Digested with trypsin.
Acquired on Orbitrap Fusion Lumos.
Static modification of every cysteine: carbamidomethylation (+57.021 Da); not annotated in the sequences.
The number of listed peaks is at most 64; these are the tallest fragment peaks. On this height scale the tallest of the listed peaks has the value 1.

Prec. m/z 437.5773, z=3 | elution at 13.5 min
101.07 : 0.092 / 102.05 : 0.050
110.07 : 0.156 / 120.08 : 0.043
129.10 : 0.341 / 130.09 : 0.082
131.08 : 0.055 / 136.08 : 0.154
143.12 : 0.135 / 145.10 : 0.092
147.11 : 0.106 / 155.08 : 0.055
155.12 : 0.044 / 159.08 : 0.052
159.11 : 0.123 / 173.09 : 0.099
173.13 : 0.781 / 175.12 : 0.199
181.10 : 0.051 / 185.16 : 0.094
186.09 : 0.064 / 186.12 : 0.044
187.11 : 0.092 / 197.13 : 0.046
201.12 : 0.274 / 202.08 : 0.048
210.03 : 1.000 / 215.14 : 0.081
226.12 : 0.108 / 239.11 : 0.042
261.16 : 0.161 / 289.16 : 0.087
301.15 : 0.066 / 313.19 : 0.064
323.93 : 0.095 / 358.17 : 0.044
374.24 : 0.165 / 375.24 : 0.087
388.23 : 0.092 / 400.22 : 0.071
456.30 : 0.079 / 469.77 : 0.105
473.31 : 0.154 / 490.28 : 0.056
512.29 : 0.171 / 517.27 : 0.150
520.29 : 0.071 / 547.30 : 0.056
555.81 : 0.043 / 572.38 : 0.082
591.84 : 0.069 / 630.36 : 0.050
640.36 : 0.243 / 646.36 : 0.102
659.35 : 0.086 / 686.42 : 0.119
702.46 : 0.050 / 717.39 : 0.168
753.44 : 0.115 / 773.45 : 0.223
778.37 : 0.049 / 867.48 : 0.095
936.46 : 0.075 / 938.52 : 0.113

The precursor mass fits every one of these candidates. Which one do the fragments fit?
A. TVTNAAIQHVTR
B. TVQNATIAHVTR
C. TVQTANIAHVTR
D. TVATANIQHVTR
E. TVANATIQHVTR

Answer: D
The b and y ion matches total 7 for A, 5 for B, 5 for C, 11 for D and 8 for E.

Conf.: very high, 99%
Assigned peaks: 101.07 = imm Q; 110.07 = imm H; 173.13 = a2; 175.12 = y1; 201.12 = b2; 358.17 = internal ATAN; 375.24 = y3; 400.22 = internal TANI; 469.77 = y8++; 512.29 = y4; 520.29 = y9++; 547.30 = y10-NH3++; 555.81 = y10++; 640.36 = y5; 753.44 = y6; 867.48 = y7; 938.52 = y8
Likely co-fragmented peptide: GTSLEVGGR (2+), giving 159.08 = b2; 289.16 = y3; 388.23 = y4; 630.36 = y6; 717.39 = y7